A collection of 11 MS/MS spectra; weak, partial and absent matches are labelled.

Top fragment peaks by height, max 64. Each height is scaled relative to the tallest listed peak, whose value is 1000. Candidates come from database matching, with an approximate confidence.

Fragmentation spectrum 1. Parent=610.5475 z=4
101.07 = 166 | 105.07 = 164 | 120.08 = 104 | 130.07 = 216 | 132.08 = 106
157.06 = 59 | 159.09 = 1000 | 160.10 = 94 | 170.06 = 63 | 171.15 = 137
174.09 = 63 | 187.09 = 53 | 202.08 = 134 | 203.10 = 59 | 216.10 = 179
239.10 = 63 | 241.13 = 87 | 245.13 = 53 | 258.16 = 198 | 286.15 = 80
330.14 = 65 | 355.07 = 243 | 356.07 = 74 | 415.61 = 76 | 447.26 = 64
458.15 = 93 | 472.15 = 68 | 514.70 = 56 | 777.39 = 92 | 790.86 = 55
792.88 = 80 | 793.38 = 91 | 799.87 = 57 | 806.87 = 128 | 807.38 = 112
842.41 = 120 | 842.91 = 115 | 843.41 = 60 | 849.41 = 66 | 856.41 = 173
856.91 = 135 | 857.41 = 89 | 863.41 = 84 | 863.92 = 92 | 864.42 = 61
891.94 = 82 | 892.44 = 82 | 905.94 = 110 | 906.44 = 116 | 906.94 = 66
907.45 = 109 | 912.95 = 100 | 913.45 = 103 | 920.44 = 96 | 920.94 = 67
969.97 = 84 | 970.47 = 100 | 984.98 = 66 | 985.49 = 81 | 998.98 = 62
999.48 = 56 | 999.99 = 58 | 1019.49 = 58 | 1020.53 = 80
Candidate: no peptide assigned
Observed mass: 2438.161 Da

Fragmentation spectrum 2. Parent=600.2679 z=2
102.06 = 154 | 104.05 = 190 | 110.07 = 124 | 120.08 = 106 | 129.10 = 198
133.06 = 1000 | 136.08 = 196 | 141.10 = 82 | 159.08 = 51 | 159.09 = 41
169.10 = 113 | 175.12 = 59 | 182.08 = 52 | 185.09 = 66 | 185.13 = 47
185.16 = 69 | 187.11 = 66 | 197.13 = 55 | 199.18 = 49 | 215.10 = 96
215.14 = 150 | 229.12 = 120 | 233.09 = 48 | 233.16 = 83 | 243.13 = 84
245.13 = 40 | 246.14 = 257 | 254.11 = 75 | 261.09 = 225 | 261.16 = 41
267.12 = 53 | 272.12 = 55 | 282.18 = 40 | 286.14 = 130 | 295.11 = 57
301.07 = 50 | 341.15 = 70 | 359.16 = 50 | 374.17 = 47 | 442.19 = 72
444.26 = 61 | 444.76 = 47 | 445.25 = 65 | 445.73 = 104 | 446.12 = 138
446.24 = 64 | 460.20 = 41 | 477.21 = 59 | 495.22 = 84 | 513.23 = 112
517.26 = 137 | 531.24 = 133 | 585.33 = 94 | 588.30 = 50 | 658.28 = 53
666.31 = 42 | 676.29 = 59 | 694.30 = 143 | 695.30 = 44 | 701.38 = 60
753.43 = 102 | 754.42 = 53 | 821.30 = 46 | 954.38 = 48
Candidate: unidentified
Observed mass: 1198.521 Da

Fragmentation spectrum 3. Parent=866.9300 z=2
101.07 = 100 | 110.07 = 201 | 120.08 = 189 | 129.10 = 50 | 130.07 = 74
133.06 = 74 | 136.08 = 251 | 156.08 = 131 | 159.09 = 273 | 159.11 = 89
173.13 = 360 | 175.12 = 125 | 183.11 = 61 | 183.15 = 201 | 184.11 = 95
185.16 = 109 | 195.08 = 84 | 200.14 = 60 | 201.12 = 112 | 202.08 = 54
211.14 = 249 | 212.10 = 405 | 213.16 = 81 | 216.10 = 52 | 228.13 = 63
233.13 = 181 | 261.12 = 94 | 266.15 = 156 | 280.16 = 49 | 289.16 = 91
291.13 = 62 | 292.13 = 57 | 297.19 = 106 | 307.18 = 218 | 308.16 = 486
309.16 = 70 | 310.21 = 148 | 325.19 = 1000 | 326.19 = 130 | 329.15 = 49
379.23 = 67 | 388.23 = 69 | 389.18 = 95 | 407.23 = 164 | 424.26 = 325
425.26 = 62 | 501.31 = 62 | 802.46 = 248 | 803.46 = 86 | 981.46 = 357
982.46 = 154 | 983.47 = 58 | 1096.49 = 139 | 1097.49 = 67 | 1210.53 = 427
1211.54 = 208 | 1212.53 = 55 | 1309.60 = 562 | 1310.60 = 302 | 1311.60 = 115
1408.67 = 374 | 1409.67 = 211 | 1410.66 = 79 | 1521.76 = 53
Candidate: not identified
Observed mass: 1731.845 Da

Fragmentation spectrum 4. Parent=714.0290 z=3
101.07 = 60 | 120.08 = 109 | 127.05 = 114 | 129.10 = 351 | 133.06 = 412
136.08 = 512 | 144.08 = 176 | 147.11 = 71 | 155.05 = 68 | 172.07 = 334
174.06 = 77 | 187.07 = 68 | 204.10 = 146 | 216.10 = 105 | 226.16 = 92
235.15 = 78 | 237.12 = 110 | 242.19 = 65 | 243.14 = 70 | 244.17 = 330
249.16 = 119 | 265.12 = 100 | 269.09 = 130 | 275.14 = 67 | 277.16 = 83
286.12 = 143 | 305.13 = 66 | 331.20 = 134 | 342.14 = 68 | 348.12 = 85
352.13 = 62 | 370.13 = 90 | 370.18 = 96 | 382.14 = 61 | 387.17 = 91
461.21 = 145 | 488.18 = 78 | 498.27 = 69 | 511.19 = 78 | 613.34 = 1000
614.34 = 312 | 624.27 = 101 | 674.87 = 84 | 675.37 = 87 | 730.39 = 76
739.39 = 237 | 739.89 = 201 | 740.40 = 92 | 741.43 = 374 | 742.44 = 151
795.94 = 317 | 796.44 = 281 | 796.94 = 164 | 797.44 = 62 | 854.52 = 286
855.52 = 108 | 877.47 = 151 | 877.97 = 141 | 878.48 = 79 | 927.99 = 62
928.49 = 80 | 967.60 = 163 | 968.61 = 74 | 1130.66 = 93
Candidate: NLS(+79.97)MGKS(+79.97)T(+79.97)LLIQILVLR via the M+1 peak
Reliability: about even, 50%
Other contenders: N(+0.98)LS(+79.97)MGKS(+79.97)T(+79.97)LLIQILVLR [about even, 45%]
Observed mass: 2139.065 Da (M+1 peak)
Fragment assignments for the first candidate: 243.14 [b5-H3PO4^2+], 370.18 [y3-NH3], 387.17 [y3], 613.34 [y5], 614.34 [y5 13C], 730.39 [y12-H3PO4^2+], 741.43 [y6], 742.44 [y6 13C], 854.52 [y7], 855.52 [y7 13C], 967.60 [y8], 968.61 [y8 13C]

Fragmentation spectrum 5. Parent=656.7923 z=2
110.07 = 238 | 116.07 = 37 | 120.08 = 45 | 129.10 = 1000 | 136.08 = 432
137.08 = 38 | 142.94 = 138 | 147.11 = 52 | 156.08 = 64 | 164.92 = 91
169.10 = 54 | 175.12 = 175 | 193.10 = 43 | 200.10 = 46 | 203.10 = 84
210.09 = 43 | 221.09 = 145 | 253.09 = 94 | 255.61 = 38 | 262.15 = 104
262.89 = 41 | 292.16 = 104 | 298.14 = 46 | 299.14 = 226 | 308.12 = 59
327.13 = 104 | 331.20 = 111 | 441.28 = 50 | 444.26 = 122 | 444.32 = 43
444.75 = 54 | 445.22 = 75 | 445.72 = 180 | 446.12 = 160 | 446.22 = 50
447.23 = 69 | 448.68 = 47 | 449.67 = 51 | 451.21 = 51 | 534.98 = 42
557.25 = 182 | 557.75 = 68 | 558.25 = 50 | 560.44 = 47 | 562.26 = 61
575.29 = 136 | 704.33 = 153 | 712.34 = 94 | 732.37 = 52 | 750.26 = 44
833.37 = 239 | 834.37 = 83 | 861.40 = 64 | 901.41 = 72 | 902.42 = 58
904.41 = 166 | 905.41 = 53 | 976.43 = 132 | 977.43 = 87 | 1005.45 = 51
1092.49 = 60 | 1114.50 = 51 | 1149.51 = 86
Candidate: unidentified
Observed mass: 1311.570 Da

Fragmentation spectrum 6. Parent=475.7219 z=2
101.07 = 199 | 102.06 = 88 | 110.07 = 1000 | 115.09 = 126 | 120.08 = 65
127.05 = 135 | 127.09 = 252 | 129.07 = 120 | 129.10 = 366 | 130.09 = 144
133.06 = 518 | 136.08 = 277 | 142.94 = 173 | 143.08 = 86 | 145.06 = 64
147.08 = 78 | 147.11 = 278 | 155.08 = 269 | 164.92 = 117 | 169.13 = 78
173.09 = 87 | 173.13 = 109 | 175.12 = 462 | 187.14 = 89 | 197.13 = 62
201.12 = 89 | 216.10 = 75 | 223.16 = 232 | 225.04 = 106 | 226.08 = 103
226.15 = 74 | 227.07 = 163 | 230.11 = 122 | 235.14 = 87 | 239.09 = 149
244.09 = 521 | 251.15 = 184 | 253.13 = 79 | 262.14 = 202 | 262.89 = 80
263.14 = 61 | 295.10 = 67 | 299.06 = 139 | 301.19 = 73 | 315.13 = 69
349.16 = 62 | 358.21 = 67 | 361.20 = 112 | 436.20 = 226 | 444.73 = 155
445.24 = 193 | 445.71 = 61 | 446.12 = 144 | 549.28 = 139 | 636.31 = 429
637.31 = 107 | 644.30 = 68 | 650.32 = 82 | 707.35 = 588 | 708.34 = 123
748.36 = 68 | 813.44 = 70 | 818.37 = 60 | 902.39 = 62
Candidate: unknown
Observed mass: 949.429 Da

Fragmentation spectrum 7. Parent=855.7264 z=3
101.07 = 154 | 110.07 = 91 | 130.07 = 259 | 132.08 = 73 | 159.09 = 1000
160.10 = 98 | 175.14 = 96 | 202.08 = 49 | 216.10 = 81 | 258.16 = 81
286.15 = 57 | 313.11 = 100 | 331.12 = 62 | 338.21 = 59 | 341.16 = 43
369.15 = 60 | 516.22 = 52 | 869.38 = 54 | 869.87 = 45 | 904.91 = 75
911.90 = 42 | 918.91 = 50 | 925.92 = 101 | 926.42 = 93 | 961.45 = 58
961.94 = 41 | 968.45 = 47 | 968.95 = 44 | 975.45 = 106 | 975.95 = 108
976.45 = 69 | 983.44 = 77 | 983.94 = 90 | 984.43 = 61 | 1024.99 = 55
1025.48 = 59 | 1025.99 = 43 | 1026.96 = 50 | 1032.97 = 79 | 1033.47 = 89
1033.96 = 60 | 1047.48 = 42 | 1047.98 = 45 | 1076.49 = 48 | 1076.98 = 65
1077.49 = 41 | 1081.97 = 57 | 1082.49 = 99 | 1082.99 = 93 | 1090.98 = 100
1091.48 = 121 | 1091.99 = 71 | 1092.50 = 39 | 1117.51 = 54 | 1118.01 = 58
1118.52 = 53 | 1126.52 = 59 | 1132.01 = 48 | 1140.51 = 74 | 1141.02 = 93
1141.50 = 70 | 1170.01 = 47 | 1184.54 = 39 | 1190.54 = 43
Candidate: not identified
Observed mass: 2564.157 Da

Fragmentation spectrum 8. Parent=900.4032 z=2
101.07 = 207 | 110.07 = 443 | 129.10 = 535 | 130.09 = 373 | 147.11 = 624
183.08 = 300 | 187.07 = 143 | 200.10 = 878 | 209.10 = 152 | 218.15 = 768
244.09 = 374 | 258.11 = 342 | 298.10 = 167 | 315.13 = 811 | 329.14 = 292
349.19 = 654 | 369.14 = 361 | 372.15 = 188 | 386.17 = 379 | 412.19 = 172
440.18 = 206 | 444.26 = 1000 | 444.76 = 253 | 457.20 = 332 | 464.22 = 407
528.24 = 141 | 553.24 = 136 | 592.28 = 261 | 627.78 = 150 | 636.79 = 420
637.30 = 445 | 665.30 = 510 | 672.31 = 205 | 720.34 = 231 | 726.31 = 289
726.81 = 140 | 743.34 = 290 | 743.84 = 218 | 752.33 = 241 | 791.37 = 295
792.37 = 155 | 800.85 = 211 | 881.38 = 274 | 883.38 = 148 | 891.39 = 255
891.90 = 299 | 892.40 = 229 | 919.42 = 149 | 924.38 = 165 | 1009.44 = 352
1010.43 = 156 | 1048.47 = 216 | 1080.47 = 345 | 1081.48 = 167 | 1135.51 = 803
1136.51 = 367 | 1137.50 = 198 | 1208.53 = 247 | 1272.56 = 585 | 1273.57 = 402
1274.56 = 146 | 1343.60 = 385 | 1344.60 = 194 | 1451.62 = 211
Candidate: none found
Observed mass: 1798.792 Da

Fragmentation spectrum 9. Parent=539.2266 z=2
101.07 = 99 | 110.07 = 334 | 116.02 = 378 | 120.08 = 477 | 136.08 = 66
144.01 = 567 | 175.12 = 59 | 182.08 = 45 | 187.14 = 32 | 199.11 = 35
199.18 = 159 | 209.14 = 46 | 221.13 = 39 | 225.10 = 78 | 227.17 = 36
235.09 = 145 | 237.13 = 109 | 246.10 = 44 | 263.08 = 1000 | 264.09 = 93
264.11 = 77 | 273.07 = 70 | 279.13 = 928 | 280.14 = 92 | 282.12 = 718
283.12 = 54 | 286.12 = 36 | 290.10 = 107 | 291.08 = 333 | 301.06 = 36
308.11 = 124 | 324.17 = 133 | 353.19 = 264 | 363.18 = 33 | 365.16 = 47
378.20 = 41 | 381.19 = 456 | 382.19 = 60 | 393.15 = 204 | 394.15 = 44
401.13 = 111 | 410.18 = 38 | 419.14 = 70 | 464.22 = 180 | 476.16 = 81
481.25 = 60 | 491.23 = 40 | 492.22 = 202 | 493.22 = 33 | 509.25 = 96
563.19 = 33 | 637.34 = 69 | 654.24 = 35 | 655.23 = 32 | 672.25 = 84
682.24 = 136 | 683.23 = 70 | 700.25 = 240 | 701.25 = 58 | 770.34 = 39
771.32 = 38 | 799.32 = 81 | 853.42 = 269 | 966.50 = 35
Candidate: no peptide assigned
Observed mass: 1076.439 Da

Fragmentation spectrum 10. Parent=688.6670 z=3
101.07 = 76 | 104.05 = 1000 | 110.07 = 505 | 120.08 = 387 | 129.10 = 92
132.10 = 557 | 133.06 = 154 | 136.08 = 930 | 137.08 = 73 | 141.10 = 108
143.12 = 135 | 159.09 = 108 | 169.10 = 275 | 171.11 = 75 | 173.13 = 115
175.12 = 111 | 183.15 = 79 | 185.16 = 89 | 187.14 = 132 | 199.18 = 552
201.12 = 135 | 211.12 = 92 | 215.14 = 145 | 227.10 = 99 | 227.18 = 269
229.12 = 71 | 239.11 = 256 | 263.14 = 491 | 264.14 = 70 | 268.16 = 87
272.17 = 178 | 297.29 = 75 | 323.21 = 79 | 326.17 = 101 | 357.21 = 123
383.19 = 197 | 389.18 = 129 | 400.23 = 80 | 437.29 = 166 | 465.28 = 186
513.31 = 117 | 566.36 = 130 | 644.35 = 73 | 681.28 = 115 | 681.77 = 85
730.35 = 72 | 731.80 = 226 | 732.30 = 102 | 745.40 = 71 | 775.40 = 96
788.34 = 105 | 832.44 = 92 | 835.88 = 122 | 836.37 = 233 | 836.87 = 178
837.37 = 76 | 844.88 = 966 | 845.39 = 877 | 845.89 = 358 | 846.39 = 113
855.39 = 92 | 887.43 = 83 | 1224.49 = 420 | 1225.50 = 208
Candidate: no peptide assigned
Observed mass: 2062.979 Da

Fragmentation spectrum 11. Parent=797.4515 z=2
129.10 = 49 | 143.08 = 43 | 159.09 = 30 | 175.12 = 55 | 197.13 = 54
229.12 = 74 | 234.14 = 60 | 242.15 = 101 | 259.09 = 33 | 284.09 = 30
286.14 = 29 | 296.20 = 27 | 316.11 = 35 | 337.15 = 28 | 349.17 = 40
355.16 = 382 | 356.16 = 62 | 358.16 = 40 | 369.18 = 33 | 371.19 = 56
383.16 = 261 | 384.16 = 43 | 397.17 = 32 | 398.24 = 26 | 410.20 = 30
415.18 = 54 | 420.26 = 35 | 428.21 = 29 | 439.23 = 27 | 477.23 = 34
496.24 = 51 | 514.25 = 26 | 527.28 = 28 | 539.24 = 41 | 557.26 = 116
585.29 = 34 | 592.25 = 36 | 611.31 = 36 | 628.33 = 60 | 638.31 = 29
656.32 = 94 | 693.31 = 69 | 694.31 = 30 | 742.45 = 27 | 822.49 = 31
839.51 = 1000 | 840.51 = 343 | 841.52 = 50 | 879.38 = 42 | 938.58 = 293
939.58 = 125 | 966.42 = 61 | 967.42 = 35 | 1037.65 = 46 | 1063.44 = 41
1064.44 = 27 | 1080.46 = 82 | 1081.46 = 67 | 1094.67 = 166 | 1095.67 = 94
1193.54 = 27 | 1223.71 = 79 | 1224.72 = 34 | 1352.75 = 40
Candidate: unidentified
Observed mass: 1592.888 Da

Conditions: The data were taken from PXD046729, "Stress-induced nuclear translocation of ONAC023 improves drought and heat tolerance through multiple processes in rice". This one is from Oryza sativa. Mass spectrometer used: LTQ Orbitrap Velos. Fragment m/z values are accurate only to about 0.5.